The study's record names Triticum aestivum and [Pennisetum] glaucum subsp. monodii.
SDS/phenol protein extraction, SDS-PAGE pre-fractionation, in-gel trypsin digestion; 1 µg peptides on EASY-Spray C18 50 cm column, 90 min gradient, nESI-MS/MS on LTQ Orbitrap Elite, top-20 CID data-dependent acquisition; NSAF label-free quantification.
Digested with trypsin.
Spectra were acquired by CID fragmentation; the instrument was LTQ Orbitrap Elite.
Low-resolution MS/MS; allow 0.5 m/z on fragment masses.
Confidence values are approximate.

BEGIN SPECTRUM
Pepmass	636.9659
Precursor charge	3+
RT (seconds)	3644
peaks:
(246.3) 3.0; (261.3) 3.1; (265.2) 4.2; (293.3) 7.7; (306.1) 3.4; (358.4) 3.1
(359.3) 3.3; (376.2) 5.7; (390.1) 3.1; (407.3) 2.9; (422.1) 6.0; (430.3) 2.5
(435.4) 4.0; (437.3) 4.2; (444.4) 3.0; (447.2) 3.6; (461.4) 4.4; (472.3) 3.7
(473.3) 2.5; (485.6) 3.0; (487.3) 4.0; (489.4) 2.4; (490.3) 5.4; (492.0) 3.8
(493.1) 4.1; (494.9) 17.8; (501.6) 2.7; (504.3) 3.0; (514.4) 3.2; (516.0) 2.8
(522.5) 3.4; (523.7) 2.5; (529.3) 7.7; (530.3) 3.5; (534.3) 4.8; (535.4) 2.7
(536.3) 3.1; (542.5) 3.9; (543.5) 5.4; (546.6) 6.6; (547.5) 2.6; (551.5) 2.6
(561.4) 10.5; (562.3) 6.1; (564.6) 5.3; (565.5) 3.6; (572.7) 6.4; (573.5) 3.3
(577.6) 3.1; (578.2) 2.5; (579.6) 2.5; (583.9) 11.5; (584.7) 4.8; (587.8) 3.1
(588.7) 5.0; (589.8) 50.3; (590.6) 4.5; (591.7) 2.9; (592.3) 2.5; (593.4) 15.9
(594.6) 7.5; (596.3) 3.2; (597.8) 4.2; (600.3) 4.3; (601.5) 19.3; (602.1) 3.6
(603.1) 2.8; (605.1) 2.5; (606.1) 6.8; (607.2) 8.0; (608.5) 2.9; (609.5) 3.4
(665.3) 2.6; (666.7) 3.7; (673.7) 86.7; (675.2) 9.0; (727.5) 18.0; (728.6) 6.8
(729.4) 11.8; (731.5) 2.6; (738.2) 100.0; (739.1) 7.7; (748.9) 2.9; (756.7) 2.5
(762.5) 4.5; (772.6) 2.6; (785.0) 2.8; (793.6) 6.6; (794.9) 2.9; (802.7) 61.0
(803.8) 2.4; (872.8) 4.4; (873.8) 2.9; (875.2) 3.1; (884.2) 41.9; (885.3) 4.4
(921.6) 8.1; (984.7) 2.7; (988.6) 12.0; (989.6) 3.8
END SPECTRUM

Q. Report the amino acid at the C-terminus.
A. Arginine, symbol R.

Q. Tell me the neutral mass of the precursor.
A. 1907.876 Da, which is the difference m/z − 1.00728 multiplied by 3.

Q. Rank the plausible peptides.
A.
1. AAYEESGGRPESNPFAAR - 0.99

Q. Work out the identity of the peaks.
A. 246.3 is y2, 561.4 is y5, 762.5 is y7, 988.6 is y9, 494.9 is y9²⁺, 601.5 is y11²⁺, 673.7 is y13²⁺, 738.2 is y14²⁺, 802.7 is y15²⁺, 884.2 is y16²⁺, 589.8 is y16³⁺, 921.6 is b9, 583.9 is y16-H2O³⁺, 675.2 is b13²⁺ or y6, 989.6 is y9+i

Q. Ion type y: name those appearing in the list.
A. y2, y5, y7, y9, y11, y13, y14, y15 and y16.

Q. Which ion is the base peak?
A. Ion y14²⁺ is the peak at m/z 738.2: the last 14 residues (ESGGRPESNPFAAR), charge 2+.